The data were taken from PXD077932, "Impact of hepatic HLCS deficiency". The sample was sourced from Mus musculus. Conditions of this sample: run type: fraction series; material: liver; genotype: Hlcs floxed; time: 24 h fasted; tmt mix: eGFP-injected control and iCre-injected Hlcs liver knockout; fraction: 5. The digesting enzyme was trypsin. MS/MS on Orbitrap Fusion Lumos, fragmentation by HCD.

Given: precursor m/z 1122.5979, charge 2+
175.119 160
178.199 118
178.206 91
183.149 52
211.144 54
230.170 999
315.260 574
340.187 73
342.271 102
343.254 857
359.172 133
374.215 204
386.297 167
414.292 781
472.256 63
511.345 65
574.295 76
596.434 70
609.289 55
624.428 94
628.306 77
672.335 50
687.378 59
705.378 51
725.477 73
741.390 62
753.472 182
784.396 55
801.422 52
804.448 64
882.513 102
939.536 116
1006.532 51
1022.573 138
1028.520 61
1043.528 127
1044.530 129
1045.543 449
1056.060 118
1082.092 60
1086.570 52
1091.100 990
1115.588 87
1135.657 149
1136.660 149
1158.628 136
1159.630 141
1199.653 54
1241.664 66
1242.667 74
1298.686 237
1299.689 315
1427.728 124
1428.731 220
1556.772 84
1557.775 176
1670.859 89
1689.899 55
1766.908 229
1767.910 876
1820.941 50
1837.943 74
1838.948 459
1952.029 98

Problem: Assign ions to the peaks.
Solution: 175.119 -> y1, 230.170 -> whole tag, 315.260 -> a1, 340.187 -> int(PLE), 343.254 -> b1, 359.172 -> int(PFN), 374.215 -> y3, 386.297 -> a2, 414.292 -> b2, 472.256 -> int(LPFN), 511.345 -> b3, 574.295 -> y5, 596.434 -> a4, 624.428 -> b4, 672.335 -> int(PFNLAE), 687.378 -> y6, 725.477 -> a5, 753.472 -> b5, 784.396 -> y7-NH3, 801.422 -> y7, 882.513 -> b6, 939.536 -> b7, 1022.573 -> b8-CH4SO, 1028.520 -> y9-NH3, 1045.543 -> y9, 1086.570 -> b8, 1135.657 -> b9-CH4SO, 1136.660 -> b9-CH4SO 13C, 1158.628 -> y10, 1159.630 -> y10 13C, 1199.653 -> b9, 1241.664 -> y11-CH4SO, 1242.667 -> y11-CH4SO 13C, 1298.686 -> y12-CH4SO, 1299.689 -> y12-CH4SO 13C, 1427.728 -> y13-CH4SO, 1556.772 -> y14-CH4SO, 1766.908 -> y16-CH4SO, 1837.943 -> y17-CH4SO

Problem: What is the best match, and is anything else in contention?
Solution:
1. [TMT6plex]-IAPLEEGM[Oxidation]LPFNLAEAQR (0.99)

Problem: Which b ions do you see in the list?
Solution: b1, b2, b3, b4, b5, b6, b7, b8 and b9.

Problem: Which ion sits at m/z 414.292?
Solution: It is b2 at m/z 414.292: the first 2 residues (IA), charge 1+.

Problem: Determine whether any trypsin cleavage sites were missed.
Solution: Count: 0.

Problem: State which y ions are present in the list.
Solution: y1, y3, y5, y6, y7, y9 and y10.